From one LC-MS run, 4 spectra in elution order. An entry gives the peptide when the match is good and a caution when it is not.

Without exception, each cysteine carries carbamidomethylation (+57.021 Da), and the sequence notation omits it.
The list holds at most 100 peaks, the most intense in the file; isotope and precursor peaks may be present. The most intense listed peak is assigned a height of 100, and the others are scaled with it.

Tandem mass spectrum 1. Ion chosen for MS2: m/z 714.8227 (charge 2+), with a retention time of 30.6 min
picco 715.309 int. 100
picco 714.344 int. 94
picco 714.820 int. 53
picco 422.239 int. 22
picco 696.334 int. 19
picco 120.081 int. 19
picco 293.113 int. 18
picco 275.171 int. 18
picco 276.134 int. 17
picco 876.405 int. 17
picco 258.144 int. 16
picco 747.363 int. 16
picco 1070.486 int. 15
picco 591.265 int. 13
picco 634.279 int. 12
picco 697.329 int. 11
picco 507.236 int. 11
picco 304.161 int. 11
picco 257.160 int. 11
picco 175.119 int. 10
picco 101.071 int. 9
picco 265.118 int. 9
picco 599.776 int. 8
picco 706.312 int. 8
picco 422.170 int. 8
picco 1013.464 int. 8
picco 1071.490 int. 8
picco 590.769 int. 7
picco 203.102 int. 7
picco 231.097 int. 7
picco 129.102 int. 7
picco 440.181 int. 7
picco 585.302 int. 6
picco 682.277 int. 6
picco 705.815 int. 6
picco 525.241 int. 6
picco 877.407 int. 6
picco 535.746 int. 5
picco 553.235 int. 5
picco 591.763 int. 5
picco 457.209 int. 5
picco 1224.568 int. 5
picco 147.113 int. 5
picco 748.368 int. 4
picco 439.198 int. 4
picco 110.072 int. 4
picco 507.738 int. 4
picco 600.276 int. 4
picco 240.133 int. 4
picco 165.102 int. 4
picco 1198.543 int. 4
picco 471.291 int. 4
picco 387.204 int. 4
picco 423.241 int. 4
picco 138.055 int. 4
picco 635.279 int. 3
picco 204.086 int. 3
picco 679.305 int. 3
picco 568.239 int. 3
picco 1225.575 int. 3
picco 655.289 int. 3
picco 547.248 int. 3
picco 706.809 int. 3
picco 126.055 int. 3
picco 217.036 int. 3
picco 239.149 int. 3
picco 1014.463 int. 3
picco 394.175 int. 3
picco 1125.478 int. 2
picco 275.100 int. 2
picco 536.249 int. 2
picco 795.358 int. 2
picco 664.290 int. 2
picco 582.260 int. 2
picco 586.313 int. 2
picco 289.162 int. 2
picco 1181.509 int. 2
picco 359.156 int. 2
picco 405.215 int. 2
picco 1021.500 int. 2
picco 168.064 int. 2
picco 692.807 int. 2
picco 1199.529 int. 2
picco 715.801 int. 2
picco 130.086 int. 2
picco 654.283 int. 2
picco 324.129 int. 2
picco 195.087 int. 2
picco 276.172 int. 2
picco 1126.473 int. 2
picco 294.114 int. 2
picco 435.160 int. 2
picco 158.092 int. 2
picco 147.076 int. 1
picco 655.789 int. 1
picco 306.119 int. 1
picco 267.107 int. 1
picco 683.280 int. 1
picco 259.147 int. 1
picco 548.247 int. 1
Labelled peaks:
mz,ion
101.071,Q immonium
110.072,H immonium
158.092,y1-NH3+
175.119,y1+
203.102,a2+
231.097,b2+
304.161,y2+
306.119,GHE-H2O internal
324.129,GHE internal
359.156,b3+
507.236,y8++
507.738,y8++ iso1
525.241,a5+
535.746,y9++
536.249,y9++ iso1
547.248,y4+
548.247,y4+ iso1
553.235,b5+
590.769,y10-H2O++
591.265,y10-NH3++
591.763,y10-NH3++ iso1
599.776,y10++
600.276,y10++ iso1
634.279,y5+
635.279,y5+ iso1
654.283,a6+
655.289,y11-H2O++
655.789,y11-H2O++ iso1
664.290,y11++
682.277,b6+
683.280,b6+ iso1
705.815,parent-H2O++
706.312,parent-NH3++
706.809,parent-NH3++ iso1
714.820,parent++
747.363,y6+
748.368,y6+ iso1
795.358,b7+
876.405,y7+
877.407,y7+ iso1
1013.464,y8+
1014.463,y8+ iso1
1070.486,y9+
1071.490,y9+ iso1
1125.478,b10+
1126.473,b10+ iso1
1181.509,y10-NH3+
1198.543,y10+
Proposed peptide: TEQGHELSNEER
Assignment confidence: confident, 99%
Molecular formula: C56H89N19O25
Mass error: +2.2 ppm
Intensity explained: 40%
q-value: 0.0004
Protein: 14-3-3 protein beta/alpha (YWHAB, P31946)
Cleavage: one end was not made by the enzyme
Order not fixed by the main ion series: N9-E10

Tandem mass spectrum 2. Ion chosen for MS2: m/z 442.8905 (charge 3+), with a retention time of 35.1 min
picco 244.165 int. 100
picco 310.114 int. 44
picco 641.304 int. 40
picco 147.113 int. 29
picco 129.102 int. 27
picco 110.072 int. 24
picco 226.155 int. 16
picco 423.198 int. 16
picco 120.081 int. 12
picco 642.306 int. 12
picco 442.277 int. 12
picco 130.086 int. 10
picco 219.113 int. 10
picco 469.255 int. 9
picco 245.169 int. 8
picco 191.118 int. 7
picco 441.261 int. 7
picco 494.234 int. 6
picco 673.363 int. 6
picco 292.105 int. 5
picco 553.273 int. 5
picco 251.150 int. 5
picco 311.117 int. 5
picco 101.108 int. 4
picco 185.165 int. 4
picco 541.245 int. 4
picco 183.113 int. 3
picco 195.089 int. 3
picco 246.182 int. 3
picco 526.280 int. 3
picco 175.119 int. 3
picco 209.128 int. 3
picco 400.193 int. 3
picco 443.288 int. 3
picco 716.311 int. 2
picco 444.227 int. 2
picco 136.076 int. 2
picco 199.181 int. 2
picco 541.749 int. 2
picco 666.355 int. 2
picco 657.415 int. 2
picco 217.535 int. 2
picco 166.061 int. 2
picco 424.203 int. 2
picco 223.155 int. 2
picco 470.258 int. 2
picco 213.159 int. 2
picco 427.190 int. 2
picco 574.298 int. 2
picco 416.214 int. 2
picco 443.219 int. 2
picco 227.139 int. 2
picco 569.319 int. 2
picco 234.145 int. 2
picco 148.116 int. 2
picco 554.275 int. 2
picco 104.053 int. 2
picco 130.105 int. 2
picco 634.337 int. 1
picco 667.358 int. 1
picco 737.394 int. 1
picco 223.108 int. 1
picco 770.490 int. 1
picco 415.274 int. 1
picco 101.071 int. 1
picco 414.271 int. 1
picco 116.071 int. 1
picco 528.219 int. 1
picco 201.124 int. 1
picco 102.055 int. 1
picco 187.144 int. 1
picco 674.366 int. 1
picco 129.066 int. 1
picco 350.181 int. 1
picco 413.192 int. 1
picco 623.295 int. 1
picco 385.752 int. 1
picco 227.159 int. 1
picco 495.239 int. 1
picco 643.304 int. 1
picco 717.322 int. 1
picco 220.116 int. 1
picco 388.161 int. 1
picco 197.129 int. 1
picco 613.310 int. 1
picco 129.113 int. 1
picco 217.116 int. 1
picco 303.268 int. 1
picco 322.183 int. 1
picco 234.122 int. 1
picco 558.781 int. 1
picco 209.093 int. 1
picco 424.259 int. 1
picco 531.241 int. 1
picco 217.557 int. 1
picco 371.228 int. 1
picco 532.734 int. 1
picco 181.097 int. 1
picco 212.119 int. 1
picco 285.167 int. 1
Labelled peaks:
mz,ion
101.071,Q immonium
101.108,K immonium
104.053,M immonium
110.072,H immonium
129.102,y1-H2O+
129.113,a1+
130.086,y1-NH3+
130.105,y1-H2O+ iso1
147.113,y1+
148.116,y1+ iso1
246.182,y2+
285.167,b2+
400.193,b3+
427.190,b7++
532.734,b9-NH3++
541.245,b9++
541.749,b9++ iso1
716.311,b6+
Proposed peptide: RQN(deam)MGQHLDVK
Assignment confidence: doubtful, 30%
Could also be: RQ(deam)NMGQHLDVK, doubtful, 5%

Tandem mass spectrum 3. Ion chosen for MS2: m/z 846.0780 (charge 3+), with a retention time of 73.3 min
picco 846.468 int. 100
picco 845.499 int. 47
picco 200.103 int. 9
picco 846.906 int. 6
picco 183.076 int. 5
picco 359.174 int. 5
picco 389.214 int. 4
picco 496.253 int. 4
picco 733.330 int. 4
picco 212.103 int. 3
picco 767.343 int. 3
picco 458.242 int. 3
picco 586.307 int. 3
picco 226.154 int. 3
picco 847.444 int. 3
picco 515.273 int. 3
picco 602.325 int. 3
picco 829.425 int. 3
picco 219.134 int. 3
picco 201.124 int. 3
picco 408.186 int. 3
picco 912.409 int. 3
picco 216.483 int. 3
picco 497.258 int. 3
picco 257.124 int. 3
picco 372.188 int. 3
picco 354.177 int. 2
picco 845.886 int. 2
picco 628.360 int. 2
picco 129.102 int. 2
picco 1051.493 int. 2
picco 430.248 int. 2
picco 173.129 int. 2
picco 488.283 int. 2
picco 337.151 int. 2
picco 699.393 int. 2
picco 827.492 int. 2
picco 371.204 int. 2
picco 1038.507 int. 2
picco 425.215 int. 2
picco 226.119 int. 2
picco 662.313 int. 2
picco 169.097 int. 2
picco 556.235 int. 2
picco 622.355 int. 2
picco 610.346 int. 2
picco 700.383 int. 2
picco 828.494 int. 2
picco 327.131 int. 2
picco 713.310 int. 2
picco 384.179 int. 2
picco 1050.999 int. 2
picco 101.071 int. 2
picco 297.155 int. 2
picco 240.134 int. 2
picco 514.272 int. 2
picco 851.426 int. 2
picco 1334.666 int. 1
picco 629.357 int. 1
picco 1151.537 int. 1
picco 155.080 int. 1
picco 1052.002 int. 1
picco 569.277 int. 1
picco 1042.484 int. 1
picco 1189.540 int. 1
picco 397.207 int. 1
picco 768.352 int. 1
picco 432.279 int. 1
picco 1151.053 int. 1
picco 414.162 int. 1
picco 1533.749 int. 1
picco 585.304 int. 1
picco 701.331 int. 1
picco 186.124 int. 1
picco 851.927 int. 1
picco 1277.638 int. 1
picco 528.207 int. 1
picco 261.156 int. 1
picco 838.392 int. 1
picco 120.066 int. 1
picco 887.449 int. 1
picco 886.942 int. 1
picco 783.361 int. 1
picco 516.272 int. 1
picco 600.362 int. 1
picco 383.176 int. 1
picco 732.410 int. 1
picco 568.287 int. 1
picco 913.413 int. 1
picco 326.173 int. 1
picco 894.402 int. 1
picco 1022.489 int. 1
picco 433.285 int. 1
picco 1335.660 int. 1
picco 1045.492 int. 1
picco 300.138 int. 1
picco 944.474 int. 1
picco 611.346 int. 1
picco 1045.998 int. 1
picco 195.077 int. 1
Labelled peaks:
mz,ion
101.071,Q immonium
120.066,y1+
183.076,b2-NH3+
200.103,b2+
201.124,y2-H2O+
219.134,y2+
226.119,GPA internal
240.134,PAA internal
257.124,b3+
297.155,GPAA internal
326.173,PVE internal
337.151,b4-NH3+
354.177,b4+
397.207,PVEA internal
408.186,b5-NH3+
425.215,b5+
496.253,b6+
497.258,b6+ iso1
556.235,PAANSD internal
569.277,b12++
622.355,PKPVEA internal
783.361,b9+
851.426,b18++
851.927,b18++ iso1
886.942,b19++
887.449,b19++ iso1
894.402,b10-H2O+
912.409,b10+
913.413,b10+ iso1
1533.749,b16+
Proposed peptide: AQGPAASAEEPKPVEAPAANSDQTVT
Assignment confidence: confident, 99%
Molecular formula: C106H170N30O42
Mass error: +1.3 ppm
Intensity explained: 19%
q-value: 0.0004
Protein: Brain acid soluble protein 1 (BASP1, P80723)
Cleavage: one end was not made by the enzyme
Order not fixed by the main ion series: A1-Q2, S7-E9, P11-K12, P13-A16, P17-A18, N20-T24

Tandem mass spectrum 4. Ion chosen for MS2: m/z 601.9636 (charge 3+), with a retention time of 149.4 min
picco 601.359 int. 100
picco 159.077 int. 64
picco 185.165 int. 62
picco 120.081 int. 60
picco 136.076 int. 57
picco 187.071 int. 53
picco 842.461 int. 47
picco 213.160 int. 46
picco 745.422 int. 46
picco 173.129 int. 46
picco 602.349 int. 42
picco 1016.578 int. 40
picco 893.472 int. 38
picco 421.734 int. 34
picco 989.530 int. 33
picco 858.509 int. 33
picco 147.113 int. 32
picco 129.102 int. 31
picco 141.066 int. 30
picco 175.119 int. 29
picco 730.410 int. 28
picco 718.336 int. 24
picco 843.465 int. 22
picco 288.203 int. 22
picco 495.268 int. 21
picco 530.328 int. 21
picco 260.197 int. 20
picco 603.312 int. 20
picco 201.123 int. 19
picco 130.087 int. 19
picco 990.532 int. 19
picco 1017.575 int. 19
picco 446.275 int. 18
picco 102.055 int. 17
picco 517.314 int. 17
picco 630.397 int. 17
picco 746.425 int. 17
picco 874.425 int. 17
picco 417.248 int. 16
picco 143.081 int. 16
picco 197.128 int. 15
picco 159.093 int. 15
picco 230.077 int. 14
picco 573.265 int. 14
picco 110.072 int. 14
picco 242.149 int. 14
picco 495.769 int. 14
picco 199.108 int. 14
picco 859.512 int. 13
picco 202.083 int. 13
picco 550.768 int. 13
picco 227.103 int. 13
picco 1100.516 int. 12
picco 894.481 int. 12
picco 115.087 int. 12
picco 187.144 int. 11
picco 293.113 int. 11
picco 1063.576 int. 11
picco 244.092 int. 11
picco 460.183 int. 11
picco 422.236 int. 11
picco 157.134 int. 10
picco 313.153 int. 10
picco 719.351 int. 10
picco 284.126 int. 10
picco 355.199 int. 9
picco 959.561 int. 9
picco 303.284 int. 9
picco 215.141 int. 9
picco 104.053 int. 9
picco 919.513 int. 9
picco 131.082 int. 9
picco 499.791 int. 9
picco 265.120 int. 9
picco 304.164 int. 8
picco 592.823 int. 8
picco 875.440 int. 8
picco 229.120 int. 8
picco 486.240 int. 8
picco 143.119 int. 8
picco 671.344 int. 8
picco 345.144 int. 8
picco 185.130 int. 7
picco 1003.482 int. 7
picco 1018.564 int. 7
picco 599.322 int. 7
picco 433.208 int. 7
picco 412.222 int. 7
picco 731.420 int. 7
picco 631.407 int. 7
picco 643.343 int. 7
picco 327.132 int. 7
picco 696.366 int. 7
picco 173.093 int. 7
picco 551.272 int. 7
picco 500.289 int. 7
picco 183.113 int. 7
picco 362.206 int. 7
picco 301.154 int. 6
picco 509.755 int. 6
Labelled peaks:
mz,ion
102.055,E immonium
120.081,F immonium
175.119,y1+
202.083,a2+
230.077,b2+
304.164,y2+
433.208,y3+
460.183,b4-H2O+
550.768,y10++
551.272,y10++ iso1
573.265,b5-H2O+
718.336,y6+
874.425,y8+
1003.482,y9+
1100.516,y10+
Proposed peptide: DNFTLIPEGVN(deam)GIEER
Assignment confidence: fairly confident, 85%
Molecular formula: C78H122N20O29
Mass error: +0.2 ppm
Intensity explained: 14%
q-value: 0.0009
Protein: Dihydropyrimidinase-related protein 1 (CRMP1, Q14194)
Order not fixed by the main ion series: D1-N2, F3-I6, G9-V10, N11-I13

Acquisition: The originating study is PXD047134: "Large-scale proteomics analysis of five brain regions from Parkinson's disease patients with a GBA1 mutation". Sample origin: Homo sapiens. Tissue lysed in 5% SDS, S-Trap digestion with trypsin, nanoUPLC C18 (T3 HSS) 150 min gradient, Q Exactive HFX, data-dependent acquisition Top20. Conditions of this sample: material: brain tissue; clinical group: idiopathic Parkinson's disease. Digestion of the proteins employed trypsin. Fragmentation type: HCD.